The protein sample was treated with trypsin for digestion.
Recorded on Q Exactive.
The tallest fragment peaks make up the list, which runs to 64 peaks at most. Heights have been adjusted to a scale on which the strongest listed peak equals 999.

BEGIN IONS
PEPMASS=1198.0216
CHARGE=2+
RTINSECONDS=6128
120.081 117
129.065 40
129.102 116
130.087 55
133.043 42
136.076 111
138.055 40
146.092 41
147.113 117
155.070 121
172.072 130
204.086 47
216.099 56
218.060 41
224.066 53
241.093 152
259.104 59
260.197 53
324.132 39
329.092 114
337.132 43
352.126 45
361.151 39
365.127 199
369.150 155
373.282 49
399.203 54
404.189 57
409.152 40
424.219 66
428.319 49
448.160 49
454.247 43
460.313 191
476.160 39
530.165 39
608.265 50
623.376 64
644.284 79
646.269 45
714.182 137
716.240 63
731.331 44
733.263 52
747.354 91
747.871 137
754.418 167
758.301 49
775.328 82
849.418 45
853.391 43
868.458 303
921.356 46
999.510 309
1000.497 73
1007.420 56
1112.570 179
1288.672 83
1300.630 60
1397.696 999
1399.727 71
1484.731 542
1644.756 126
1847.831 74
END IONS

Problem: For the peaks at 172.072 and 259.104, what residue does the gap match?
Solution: The interval measures 87.032 and matches serine (S), residue mass 87.032.

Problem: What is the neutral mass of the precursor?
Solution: Neutral mass: 2394.029 Da; formula: (m/z − 1.00728) × 2.

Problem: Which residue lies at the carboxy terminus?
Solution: K, lysine.

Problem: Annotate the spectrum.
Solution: 147.113 (y1); 260.197 (y2); 373.282 (y3); 460.313 (y4); 623.376 (y5); 754.418 (y6); 868.458 (y7); 999.510 (y8); 1397.696 (y12); 1484.731 (y13); 1644.756 (y14); 172.072 (b2); 259.104 (b3); 129.102 (y1-H2O); 130.087 (y1-NH3); 241.093 (b3-H2O); 369.150 (b4-H2O); 530.165 (b5-NH3); 733.263 (b7-H2O); 216.099 (int SQ); 218.060 (int C[+57.0215]G); 365.127 (int C[+57.0215]GF); 399.203 (int PGMI); 409.152 (int NMY); 120.081 (imm(F)); 133.043 (imm(C(cam))); 136.076 (imm(Y))

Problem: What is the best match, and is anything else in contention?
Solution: NGSQC[+57.0215]GFC[+57.0215]SPGMIMNMYSLLK - near certain, 99%

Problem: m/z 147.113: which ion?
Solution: m/z 147.113 is identified as y1, representing the last residue (K), charge 1+.

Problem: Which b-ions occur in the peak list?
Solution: b2 and b3.

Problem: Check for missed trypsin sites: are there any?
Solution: None were missed.